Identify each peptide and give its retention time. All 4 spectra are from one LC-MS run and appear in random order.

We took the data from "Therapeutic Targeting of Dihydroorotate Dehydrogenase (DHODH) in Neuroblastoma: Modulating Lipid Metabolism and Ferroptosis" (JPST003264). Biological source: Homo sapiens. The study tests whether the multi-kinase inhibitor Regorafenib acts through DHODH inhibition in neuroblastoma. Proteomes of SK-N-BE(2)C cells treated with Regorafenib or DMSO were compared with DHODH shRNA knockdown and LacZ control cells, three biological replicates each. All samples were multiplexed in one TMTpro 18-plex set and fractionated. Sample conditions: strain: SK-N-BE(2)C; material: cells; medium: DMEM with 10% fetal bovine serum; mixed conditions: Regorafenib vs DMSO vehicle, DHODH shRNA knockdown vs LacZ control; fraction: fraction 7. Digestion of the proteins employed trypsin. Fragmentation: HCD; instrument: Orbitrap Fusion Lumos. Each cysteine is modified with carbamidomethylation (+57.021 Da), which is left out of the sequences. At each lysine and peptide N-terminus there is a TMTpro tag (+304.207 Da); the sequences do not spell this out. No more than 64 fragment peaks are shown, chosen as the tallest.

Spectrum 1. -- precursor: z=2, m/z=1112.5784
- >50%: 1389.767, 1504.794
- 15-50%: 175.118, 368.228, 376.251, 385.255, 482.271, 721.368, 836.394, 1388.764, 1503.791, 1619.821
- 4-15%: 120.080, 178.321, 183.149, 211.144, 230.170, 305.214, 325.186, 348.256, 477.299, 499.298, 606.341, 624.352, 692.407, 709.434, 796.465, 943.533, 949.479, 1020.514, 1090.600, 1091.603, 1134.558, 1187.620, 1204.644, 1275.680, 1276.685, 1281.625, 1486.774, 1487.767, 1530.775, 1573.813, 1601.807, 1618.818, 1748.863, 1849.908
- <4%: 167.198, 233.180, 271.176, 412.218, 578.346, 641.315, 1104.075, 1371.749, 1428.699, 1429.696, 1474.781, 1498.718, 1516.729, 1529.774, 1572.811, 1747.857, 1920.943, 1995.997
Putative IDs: {"ATEN(deam)DIANFFSPLNPIR": "very strong"}
Ions assigned: y13 at 1503.79 | y12 at 1388.76 | b1 at 376.25 | b5 at 836.39 | b4 at 721.37 | y1 at 175.12 | y4-NH3 at 482.27 | y3-NH3 at 368.23 | y3 at 385.26 | y14 at 1618.82 | y6 at 709.43 | y11 M+1 at 1276.69 | b3 at 606.34 | a1 at 348.26 | internal-PLN at 325.19 | b2 at 477.30 | y11 at 1275.68 | tag ion at 305.21 | y9 M+1 at 1091.60 | y7 at 796.47 | internal-PL-CO at 183.15 | y9 at 1090.60 | b8 at 1134.56 | internal-PL at 211.14 | y13-NH3 M+1 at 1487.77 | y8 at 943.53 | y4 at 499.30 | y13-NH3 at 1486.77 | y6-NH3 at 692.41 | b7 at 1020.51 | y10 at 1204.64 | b6 at 949.48 | y10-NH3 at 1187.62 | b9 at 1281.63 | imm F at 120.08 | prec-NH3++ at 1104.08 | internal-SPLN at 412.22 | a3 at 578.35 | y12-NH3 at 1371.75 | b10 M+1 at 1429.70 | y15 at 1747.86 | y2-NH3 at 271.18 | b10 at 1428.70
Elution time: 64.5 minutes

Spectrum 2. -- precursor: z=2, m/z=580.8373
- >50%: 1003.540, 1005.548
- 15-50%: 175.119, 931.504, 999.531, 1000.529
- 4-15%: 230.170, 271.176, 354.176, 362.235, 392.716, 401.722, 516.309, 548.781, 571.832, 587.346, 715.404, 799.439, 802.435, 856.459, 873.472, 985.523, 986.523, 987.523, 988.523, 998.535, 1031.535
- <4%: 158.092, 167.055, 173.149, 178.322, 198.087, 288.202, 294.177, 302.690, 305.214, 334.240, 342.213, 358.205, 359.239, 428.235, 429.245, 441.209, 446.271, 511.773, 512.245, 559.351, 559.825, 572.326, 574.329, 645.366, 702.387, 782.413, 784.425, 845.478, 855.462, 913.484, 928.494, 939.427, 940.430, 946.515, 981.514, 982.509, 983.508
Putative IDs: {"GPGAQSALR": "very strong"}
Ions assigned: y1 at 175.12 | y8 at 799.44 | b4 at 587.35 | b7 at 873.47 | b1 at 362.24 | b3 at 516.31 | b5 at 715.40 | b6 at 802.44 | prec-H2O++ at 571.83 | y2-NH3 at 271.18 | internal-PGAQ at 354.18 | y4 at 446.27 | y8-NH3 at 782.41 | b6-H2O at 784.43 | y1-NH3 at 158.09 | tag ion at 305.21 | b7-H2O at 855.46 | a7 at 845.48 | a4 at 559.35 | y3 at 359.24 | y5 at 574.33 | y4-NH3 at 429.25 | y3-NH3 at 342.21 | a1 at 334.24 | prec-NH3++ at 572.33 | y7 at 702.39 | y6 at 645.37 | y2 at 288.20 | internal-PGAQSA at 512.25 | internal-PGAQS at 441.21
Elution time: 32.0 minutes

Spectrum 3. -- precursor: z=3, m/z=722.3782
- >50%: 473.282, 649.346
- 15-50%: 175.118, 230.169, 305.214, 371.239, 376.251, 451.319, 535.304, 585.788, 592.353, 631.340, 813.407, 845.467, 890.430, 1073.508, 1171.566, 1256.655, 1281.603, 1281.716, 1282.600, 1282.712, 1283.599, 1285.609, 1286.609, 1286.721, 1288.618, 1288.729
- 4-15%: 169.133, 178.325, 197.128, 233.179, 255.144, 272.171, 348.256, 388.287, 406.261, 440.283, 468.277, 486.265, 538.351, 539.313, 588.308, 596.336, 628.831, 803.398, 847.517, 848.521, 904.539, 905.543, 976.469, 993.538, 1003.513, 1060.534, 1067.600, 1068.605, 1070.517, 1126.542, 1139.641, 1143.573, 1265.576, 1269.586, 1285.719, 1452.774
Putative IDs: {"TENPVIM(ox)GLSSQN(deam)GQLR": "very strong"}
Ions assigned: b3 at 649.35 | y4 at 473.28 | y8 at 890.43 | y1 at 175.12 | y12-CH4SO at 1256.66 | tag ion at 305.21 | b5 at 845.47 | b3-H2O at 631.34 | b2 at 535.30 | y10 at 1060.53 | y11-CH4SO at 1143.57 | y5 at 588.31 | b1 at 406.26 | y7 at 803.40 | y14-CH4SO at 1452.77 | y9 at 1003.51
Elution time: 44.5 minutes

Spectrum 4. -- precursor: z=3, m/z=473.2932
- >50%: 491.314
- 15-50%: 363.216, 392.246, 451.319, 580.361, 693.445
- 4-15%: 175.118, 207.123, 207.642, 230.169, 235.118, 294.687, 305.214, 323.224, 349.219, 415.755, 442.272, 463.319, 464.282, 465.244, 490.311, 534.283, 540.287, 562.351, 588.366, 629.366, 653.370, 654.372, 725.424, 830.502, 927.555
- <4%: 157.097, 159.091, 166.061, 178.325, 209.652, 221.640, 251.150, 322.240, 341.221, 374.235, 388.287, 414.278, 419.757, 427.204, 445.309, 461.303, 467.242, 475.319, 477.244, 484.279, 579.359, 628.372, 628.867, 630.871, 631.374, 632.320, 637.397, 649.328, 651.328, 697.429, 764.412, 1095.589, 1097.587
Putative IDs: {"SVPHLQ(deam)K": "very strong"}
Ions assigned: b2 at 491.31 | y2 at 580.36 | y3 at 693.45 | y1 at 451.32 | b4++ at 363.22 | b1 at 392.25 | internal-PH at 235.12 | y5++ at 464.28 | tag ion at 305.21 | b4 at 725.42 | a2 at 463.32 | y5 at 927.56 | y4++ at 415.76 | internal-PH-CO at 207.12 | b3 at 588.37 | y4 at 830.50 | y2-H2O at 562.35 | internal-HL at 251.15 | a4 at 697.43 | b5++ at 419.76 | b6++ at 484.28 | internal-PHLQ(deam) at 477.24
Elution time: 39.6 minutes